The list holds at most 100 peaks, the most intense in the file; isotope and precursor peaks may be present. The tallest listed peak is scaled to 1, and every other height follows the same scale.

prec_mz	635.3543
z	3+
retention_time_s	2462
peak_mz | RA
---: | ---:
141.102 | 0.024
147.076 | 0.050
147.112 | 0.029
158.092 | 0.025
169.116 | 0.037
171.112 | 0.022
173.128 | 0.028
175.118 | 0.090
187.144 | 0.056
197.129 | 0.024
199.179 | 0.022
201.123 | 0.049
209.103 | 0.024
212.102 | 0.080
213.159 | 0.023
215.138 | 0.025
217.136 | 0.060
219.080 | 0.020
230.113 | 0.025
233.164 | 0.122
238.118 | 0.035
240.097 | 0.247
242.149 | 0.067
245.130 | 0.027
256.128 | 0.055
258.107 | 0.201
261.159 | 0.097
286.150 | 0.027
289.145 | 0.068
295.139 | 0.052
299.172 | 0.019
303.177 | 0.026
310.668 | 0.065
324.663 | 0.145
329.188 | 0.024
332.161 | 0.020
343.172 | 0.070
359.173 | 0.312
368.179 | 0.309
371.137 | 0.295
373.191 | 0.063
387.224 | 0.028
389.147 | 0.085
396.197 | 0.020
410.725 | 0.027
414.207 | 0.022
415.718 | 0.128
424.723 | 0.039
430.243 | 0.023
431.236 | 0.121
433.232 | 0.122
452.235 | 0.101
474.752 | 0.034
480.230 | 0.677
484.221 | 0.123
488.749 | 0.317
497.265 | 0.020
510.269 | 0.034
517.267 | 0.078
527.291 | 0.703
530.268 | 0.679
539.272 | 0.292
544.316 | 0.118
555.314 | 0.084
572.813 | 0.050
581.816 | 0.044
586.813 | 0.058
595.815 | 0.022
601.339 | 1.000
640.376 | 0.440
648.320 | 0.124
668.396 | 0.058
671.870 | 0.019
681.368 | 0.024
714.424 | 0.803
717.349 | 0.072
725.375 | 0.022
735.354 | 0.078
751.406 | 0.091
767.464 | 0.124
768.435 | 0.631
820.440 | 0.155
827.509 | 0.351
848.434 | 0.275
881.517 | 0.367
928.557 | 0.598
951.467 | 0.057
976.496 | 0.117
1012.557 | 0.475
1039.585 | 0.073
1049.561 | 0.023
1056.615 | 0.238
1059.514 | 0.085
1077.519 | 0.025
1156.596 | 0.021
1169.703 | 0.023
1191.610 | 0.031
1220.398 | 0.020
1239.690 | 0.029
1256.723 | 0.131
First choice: RGEHPASLQTLLGIQQR
Chance of being right: 99%
PTMs: none; Calculated monoisotopic mass: 1903.0388 Da; Mass error: +1.2 ppm; Intensity explained: 65%; Bond coverage: 14 of 16; Termini: one end was not made by the enzyme; Stretches of unproven order: R1-E3
Assigned peaks:
y1-NH3	158.092
internal-LG	171.112
internal-SL-CO	173.128
y1	175.118
internal-TL-CO	187.144
internal-TL-H2O	197.129
internal-SL	201.123
internal-QT-H2O	212.102
internal-TL	215.138
internal-QT	230.113
internal-PAS-H2O	238.118
internal-LQ	242.149
internal-PAS	256.128
y2-NH3	286.150
b5(2+)	289.145
internal-GIQ	299.172
y2	303.177
b6(2+)	324.663
b3	343.172
b7-H2O(2+)	359.173
b7(2+)	368.179
y3-NH3	414.207
b8-H2O(2+)	415.718
b8(2+)	424.723
y3	431.236
a4	452.235
b4	480.230
b9(2+)	488.749
y4-NH3	527.291
b10-H2O(2+)	530.268
b10(2+)	539.272
y4	544.316
b11-H2O(2+)	586.813
b11(2+)	595.815
y5	601.339
b6	648.320
b13-H2O(2+)	671.870
y6	714.424
b7-H2O	717.349
b7	735.354
a8	820.440
y7	827.509
b8	848.434
y8	928.557
b9	976.496
y9-NH3	1039.585
y9	1056.615
y10	1169.703
y11-NH3	1239.690
y11	1256.723

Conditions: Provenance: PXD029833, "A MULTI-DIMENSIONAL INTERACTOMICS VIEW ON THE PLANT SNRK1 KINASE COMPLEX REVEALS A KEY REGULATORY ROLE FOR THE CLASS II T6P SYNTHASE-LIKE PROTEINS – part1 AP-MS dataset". This sample is of Arabidopsis thaliana origin. The peptides come from proteins digested with trypsin.